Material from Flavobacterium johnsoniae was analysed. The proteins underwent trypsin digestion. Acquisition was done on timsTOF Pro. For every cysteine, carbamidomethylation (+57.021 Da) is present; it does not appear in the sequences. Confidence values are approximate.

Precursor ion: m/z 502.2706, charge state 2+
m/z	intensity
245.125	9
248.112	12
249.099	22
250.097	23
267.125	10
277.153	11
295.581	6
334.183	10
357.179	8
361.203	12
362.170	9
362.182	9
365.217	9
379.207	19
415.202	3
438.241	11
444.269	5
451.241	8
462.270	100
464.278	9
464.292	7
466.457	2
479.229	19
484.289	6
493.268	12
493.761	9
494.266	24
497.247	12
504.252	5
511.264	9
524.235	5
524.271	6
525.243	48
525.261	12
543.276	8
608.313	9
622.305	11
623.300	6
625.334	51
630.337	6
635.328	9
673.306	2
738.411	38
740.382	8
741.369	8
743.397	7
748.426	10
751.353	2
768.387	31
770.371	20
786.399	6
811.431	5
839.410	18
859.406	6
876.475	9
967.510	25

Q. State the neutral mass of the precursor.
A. 1002.527 Da, from (m/z − 1.00728) × 2.

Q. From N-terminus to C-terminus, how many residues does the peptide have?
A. It contains 8 residues.

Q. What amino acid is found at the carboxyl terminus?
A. Lysine [K].

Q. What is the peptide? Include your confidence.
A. QHIYPFAK (99%)

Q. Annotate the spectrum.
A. b2-H2O = 248.112, b2-NH3 = 249.099, internal IY = 277.153, b3-NH3 = 362.182, y3 = 365.217, b3 = 379.207, y7^2 = 438.241, y4 = 462.270, internal YPFA = 479.229, precursor-H2O^2 = 493.268, precursor-NH3^2 = 493.761, internal HIYP = 511.264, b4-NH3 = 525.243, y5-NH3 = 608.313, b5-NH3 = 622.305, y5 = 625.334, y6 = 738.411, b6-H2O = 768.387, b6 = 786.399, b7-H2O = 839.410

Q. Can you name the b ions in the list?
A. b3 and b6.

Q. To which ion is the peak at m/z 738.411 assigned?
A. The peak at m/z 738.411 comes from y6, that is, the last 6 residues (IYPFAK), charge 1+.

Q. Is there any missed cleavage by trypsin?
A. No missed cleavages.